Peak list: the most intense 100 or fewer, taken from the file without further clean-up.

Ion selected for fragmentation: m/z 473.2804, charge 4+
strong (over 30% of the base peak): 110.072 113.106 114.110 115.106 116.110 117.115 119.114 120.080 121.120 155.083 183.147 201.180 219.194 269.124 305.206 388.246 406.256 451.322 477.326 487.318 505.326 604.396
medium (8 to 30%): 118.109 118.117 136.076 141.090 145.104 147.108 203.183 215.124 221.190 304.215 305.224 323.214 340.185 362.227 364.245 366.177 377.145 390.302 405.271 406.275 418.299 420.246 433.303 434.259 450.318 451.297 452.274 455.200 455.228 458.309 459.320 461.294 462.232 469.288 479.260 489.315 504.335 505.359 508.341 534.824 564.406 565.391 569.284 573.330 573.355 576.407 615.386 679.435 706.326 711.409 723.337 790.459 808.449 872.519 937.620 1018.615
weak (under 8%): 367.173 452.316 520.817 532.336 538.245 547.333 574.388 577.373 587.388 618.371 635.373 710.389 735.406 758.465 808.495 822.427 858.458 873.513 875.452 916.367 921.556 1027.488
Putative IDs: {"(+304.21)-TVVPGNPLEDIK(+304.21)": "99%"}
Mods: an iTRAQ 8-plex tag on the N-terminus and an iTRAQ 8-plex tag on K12; Formula: C71[13C]14H144N20[15N]2O25; Monoisotopic mass: 1889.1083 Da; Precursor mass error: -8.4 ppm; Explained intensity: 44%; Bond coverage: 9 of 11; Measured neutral mass: 1889.092 Da; Stretches of unproven order: P4-G5, L8-E9
Assigned peaks:
* 113.106 = reporter ion
* 114.110 = reporter ion
* 115.106 = reporter ion
* 116.110 = reporter ion
* 117.115 = reporter ion
* 118.109 = reporter ion
* 118.117 = reporter ion
* 119.114 = reporter ion
* 121.120 = reporter ion
* 269.124 = internal PGN
* 340.185 = internal PLE
* 366.177 = internal PGNP
* 406.256 = b1
* 451.322 = y1
* 452.274 = y5-H2O²⁺
* 477.326 = a2
* 479.260 = internal PGNPL
* 487.318 = b2-H2O
* 505.326 = b2
* 564.406 = y2
* 576.407 = a3
* 604.396 = b3
* 679.435 = y3
* 758.465 = b5
* 790.459 = y4-H2O
* 872.519 = b6
* 921.556 = y5
* 1018.615 = y6

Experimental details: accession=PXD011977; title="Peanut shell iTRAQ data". Organism(s): Arachis hypogaea. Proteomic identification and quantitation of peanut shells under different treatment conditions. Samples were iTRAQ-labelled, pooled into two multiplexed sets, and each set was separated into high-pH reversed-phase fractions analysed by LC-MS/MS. The protein sample was treated with trypsin for digestion. Instrument for these spectra: TripleTOF 5600.